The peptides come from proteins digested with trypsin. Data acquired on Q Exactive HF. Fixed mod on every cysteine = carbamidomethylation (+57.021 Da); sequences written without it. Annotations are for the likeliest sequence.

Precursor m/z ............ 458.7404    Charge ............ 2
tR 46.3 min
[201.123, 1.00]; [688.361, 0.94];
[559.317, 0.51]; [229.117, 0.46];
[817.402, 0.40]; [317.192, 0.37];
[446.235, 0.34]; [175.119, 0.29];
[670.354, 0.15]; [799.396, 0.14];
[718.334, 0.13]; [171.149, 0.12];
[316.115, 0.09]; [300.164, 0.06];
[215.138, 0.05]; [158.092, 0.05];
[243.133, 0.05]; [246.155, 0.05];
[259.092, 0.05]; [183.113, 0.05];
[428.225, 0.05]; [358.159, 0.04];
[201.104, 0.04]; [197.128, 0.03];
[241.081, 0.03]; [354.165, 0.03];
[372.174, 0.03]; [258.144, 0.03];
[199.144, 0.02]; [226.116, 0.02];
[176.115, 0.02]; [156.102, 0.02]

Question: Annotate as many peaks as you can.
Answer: {"158.092": "y1-NH3", "175.119": "y1", "201.123": "a2", "215.138": "internal EL-CO", "229.117": "b2", "241.081": "internal EE-H2O", "243.133": "internal EL", "246.155": "y2", "259.092": "internal EE", "300.164": "y3-NH3", "317.192": "y3", "354.165": "internal EEL-H2O", "358.159": "b3", "372.174": "internal EEL", "428.225": "y4-H2O", "446.235": "y4", "559.317": "y5", "670.354": "y6-H2O", "688.361": "y6", "799.396": "y7-H2O", "817.402": "y7"}

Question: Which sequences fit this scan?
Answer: VEELEAAR
How sure: 0.85
Next best: VEEIEAAR - 0.15

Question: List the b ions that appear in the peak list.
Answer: b2 and b3.